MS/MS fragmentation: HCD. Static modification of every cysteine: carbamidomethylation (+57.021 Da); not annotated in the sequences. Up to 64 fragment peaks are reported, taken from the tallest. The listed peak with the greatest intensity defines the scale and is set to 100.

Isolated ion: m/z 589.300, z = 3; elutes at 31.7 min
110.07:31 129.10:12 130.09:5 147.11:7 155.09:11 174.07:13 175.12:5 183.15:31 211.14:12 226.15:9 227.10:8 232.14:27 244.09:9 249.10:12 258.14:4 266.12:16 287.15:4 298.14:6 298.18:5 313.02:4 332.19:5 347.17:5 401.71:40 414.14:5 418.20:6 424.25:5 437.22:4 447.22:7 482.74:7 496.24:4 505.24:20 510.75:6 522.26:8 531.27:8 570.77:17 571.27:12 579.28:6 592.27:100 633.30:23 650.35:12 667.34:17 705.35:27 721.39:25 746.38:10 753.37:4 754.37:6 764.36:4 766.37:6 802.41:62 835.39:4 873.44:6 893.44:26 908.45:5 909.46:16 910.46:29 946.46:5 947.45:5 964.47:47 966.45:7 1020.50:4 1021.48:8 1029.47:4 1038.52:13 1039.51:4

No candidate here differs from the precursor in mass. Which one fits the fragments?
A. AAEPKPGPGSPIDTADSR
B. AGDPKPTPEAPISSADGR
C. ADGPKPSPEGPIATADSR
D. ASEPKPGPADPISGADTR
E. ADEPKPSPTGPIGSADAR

The answer is AGDPKPTPEAPISSADGR, option B.

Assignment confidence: good, 90%
Explained peaks: y1 = 175.12; y2 = 232.14; y3 = 347.17; y4 = 418.20; y5 = 505.24; y6 = 592.27; y7 = 705.35; y8 = 802.41; y8^2 = 401.71; y9 = 873.44; y9^2 = 437.22; b3 = 244.09; b7 = 667.34; b9 = 893.44; b9^2 = 447.22; b10 = 964.47; b10^2 = 482.74; b11^2 = 531.27; b8-18 = 746.38; b10-18 = 946.46; b10-17 = 947.45; b11-18^2 = 522.26; PI-28 internal = 183.15; PI internal = 211.14; PK internal = 226.15; PE internal = 227.10; PEA internal = 298.14; PIS internal = 298.18; PKPT internal = 424.25; PTPEA internal = 496.24; PKPTPE internal = 650.35